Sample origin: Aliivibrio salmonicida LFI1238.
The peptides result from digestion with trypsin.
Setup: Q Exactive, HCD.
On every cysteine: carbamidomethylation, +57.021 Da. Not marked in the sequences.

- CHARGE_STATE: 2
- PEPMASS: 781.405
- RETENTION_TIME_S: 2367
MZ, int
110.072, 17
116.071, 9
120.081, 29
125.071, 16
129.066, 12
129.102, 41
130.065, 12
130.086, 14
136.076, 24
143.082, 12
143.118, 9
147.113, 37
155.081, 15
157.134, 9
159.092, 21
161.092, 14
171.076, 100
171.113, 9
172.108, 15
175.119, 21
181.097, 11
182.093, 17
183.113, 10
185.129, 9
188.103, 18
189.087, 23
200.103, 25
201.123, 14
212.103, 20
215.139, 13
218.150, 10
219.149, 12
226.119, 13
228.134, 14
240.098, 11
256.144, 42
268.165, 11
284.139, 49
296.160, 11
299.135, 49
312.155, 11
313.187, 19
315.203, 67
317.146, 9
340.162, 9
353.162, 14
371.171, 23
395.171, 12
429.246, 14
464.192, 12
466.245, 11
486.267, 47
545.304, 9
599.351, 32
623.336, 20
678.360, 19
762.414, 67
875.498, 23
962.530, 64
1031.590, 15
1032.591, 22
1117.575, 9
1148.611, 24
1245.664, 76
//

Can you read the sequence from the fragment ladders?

For the precursor at m/z 781.405 in charge state 2+, the neutral mass is 1560.795 Da.

Reading the y ions from the C-terminus, with water plus a proton (19.018) as the start:
y1 147.113: +128.095 = K
y2 218.150: +71.037 = A
y3 315.203: +97.053 = P
y4 429.246: +114.043 = N
y5 486.267: +57.021 = G
y6 599.351: +113.084 = L/I
y7 762.414: +163.063 = Y
y8 875.498: +113.084 = L/I
y9 962.530: +87.032 = S
y10 1148.611: +186.081 = W
y11 1245.664: +97.053 = P
From the end of the y ladder to the whole peptide (MH+): 316.14 = a gap, perhaps C(+57.02) + R

b series, read from the N-terminus, beginning at a proton (1.007):
b2 189.087: +188.080 = a gap, perhaps G + M, or S + T
b3 317.146: +128.059 = Q

What the steps support is [188.080]QPWSLYLGNPAK; they leave the rest open. Mass does not tell L from I, so L stands for either.

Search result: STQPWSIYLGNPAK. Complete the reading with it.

188.080 Da is ST, whose residues add up to 188.080.
The whole peptide comes to 1560.794 Da, against 1560.795 measured.

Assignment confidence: very strong, 99%
Fragment matches:
y(1)-18: 129.102
y(1)-17: 130.086
immonium Y: 136.076
int LG-28: 143.118
y(1): 147.113
immonium W: 159.092
a(2): 161.092
b(2)-18: 171.076
int LG: 171.113
b(2): 189.087
y(2)-17: 201.123
int NP: 212.103
y(2): 218.150
int QP: 226.119
int PW-28: 256.144
int PW: 284.139
b(3)-18: 299.135
y(3): 315.203
b(3): 317.146
int GNPA: 340.162
int PWS-18: 353.162
int PWS: 371.171
y(4): 429.246
y(5): 486.267
y(6): 599.351
y(11)^2: 623.336
y(12)-18^2: 678.360
y(7): 762.414
y(8): 875.498
y(9): 962.530
y(10): 1148.611
y(11): 1245.664